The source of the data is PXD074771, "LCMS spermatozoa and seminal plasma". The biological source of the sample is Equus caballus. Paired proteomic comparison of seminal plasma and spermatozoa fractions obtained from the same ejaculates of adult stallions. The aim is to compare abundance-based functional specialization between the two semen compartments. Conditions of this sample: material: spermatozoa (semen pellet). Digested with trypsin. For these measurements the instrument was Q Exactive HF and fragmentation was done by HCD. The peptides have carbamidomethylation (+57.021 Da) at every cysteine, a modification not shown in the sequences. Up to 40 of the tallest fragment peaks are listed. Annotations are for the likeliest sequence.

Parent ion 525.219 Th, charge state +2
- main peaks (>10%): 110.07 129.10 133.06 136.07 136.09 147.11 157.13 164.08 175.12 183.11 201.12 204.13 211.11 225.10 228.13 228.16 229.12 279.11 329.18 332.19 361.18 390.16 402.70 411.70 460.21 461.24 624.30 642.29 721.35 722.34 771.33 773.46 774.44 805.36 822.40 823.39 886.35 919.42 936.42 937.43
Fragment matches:
110.07 Imm-H
136.07 Imm-Y
136.09 a1
164.08 b1
175.12 y1
279.11 b2
771.33 y5
886.35 y6
Match: (+26)-HDCCYIR - favoured